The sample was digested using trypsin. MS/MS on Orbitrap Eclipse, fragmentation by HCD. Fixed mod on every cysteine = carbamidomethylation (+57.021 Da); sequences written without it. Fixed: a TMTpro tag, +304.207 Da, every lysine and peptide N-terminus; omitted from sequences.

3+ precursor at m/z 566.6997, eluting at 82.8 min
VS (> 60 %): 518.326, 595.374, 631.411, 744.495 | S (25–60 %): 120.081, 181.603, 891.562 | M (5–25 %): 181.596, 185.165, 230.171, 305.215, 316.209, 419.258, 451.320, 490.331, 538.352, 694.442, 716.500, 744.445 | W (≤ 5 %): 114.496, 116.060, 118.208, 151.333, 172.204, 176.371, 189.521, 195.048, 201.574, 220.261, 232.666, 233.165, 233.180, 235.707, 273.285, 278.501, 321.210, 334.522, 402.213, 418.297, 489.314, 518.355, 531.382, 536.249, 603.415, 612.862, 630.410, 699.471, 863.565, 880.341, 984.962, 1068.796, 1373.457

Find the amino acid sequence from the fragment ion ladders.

Charge 3+ and m/z 566.6997 put the neutral mass of the precursor at 1697.077 Da.

From a start of water plus a proton (19.018), the y ions read from the C-terminal end:
y1 451.320: +432.302 = K(+304.21)
y2 538.352: +87.032 = S
y3 595.374: +57.022 = G
y4 694.442: +99.068 = V
What is left from the last y ion to MH+: 1003.64 = a gap of unknown composition

b series from the N-terminal end, starting value H+ (1.007):
b1 419.258: +418.251 = N with the terminal +304.21
b2 518.326: +99.068 = V
b3 631.411: +113.085 = L/I
b4 744.495: +113.084 = L/I
b5 891.562: +147.067 = F

Given the precursor mass, the b ion at 891.562 and the y ion at 694.442 break bonds that are 113.09 apart: L/I

Result: NVLLFLVGSK, 1697.074 Da (calculated). Note that the steps do not separate L from I.

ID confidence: near certain
Fragment ions: immonium F at 120.081, cleaved tag at 305.215, b1 at 419.258, y1 at 451.320, a2 at 490.331, b2 at 518.326, y2 at 538.352, y3 at 595.374, a3 at 603.415, b3 at 631.411, y4 at 694.442, a4 at 716.500, b4 at 744.495, a5 at 863.565, b5 at 891.562